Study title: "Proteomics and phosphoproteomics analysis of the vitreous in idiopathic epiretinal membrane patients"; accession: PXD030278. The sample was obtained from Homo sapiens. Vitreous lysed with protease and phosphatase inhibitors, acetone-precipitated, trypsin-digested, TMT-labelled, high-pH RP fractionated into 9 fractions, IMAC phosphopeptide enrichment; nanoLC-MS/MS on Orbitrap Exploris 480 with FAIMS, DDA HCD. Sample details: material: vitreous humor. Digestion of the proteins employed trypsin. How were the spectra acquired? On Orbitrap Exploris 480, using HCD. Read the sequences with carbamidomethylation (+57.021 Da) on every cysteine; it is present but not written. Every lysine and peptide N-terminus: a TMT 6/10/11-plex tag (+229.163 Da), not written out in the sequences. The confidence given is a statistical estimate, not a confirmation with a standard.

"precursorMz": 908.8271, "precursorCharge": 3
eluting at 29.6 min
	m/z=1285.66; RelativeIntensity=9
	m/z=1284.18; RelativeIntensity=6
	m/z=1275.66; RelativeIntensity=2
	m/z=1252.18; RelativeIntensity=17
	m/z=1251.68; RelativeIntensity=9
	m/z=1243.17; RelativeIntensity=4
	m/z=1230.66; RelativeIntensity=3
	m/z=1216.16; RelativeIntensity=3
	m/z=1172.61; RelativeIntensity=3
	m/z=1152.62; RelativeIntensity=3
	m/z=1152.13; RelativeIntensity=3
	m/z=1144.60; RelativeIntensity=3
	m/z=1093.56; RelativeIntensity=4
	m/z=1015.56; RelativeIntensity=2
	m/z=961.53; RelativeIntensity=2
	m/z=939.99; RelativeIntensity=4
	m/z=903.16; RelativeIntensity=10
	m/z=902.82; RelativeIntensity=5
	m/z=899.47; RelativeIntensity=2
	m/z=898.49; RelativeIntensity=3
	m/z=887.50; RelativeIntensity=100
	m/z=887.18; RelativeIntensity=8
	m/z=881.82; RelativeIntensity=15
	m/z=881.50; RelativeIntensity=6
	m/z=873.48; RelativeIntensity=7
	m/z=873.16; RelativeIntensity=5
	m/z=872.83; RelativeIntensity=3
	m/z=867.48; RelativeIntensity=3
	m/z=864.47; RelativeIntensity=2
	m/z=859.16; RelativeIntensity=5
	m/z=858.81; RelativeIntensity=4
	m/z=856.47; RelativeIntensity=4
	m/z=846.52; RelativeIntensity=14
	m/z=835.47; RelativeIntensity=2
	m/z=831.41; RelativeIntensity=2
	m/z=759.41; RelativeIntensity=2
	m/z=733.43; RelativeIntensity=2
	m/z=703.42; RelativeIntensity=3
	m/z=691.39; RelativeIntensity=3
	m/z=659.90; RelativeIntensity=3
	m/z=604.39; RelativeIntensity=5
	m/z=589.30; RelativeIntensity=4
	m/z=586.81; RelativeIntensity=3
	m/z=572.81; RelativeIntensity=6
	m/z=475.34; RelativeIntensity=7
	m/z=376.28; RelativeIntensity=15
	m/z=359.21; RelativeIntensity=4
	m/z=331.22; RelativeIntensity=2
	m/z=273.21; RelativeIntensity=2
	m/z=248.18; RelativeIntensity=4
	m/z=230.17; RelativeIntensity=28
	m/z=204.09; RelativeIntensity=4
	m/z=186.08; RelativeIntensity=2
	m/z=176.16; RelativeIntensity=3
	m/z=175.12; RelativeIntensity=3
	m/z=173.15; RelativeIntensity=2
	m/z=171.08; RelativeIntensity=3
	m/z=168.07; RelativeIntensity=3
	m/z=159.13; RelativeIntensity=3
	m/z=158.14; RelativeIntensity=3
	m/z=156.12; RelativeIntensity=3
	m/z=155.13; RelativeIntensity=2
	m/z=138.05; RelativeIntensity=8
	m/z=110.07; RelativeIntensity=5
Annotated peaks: 376.28 [y1]; 475.34 [y2]; 604.39 [y3]; 733.43 [y4]; 846.52 [y5]; 961.53 [y6]; 659.90 [y7 2+]; 703.42 [y8 2+]; 359.21 [b1]; 589.30 [b3]; 759.41 [b5]; 1172.61 [b8]; 586.81 [b8 2+]; 939.99 [b12 2+]; 898.49 [b6-NH3]; 331.22 [a1]; 887.50 [precursor-CH4SO 3+]; 902.82 [precursor-H2O 3+]; 903.16 [precursor-NH3 3+]; 230.17 [whole tag]
Proposed peptide: ETEGLRQEM[Oxidation]SKDLEEVK
Certainty: firm, 99%
Alternative assignments: -
Modified residues: oxidation on M9; Elemental formula: C107[13C]12H201N26[15N]3O40S; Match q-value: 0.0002; Organism: Homo sapiens; Measured neutral mass: 2723.459 Da